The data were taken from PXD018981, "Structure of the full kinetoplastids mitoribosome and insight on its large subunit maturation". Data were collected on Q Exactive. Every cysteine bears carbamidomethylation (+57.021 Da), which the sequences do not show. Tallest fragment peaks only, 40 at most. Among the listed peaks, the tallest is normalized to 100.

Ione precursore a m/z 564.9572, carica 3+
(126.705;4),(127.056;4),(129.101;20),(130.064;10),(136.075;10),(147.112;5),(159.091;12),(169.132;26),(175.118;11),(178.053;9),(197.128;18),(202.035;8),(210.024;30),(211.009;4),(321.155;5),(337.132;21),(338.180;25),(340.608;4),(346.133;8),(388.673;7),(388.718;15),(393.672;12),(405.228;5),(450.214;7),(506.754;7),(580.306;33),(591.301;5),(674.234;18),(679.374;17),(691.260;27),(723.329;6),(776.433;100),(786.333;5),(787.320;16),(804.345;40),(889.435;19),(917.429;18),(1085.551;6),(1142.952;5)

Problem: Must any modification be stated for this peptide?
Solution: Modifications to report: none.

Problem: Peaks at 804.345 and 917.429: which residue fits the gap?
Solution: It works out to 113.084, which fits leucine or isoleucine (L/I) (residue mass 113.084).

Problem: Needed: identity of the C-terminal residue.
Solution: Arginine (R)

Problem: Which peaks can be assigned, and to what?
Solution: y1 175.118; y2 338.180; y4 580.306; y5 679.374; y6 776.433; y6^2 388.718; b5 691.260; b5^2 346.133; b6 804.345; b7 917.429; y2-NH3 321.155; b5-NH3 674.234; b5-H2O^2 337.132; b6-H2O 786.333; b6-NH3 787.320; b6-H2O^2 393.672; a7 889.435; internal-PV-CO 169.132; internal-PV 197.128; Imm-Y 136.075

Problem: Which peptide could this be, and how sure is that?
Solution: QCMRDIIPVIEYR (0.99)

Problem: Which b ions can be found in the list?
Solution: b5, b6 and b7.

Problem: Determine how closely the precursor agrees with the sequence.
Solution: The expected m/z is 564.9569, making the error +0.6 ppm.